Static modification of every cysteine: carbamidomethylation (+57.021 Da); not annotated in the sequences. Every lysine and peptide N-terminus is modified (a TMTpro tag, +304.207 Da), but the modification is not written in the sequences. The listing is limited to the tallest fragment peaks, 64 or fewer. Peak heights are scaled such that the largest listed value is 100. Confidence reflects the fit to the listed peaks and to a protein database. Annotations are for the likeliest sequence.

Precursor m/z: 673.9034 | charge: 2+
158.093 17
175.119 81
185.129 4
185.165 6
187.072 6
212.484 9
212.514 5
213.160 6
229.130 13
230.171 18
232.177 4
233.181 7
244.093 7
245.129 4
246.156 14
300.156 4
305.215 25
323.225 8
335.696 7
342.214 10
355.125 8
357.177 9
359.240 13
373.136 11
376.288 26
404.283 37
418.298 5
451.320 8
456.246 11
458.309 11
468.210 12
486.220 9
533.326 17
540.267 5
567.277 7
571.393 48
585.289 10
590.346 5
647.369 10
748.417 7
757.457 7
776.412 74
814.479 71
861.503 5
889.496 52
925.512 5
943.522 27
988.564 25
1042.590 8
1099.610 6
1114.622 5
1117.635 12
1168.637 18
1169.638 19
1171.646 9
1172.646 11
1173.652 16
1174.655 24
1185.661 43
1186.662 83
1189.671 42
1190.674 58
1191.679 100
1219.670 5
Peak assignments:
y1-NH3	158.093
y1	175.119
internal IA	185.129
internal LV-CO	185.165
internal EG	187.072
internal LV	213.160
y2-NH3	229.130
internal EGG	244.093
y2	246.156
internal GEL	300.156
intact tag	305.215
y3-NH3	342.214
internal GGEL	357.177
y3	359.240
internal EGGE	373.136
a1	376.288
b1	404.283
y4	458.309
b2	533.326
y5	571.393
b3	590.346
b4	647.369
a5	748.417
y7	757.457
b5	776.412
y8	814.479
a6	861.503
b6	889.496
y9-H2O	925.512
y9	943.522
b7	988.564
What it could be: {"VEGGELVIAR": "99%"}
Modified residues: only the fixed ones | Monoisotopic mass: 1345.7890 Da | Mass error: +2.4 ppm | Cleavages seen: 9 of 9 | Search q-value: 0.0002 | Measured neutral mass: 1345.792 Da

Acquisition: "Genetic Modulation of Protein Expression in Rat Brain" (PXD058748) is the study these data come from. In terms of species, the sample is from Rattus norvegicus. Sample conditions: material: whole brain. Protease for the digest: trypsin. Spectra were recorded on Orbitrap Fusion using HCD fragmentation.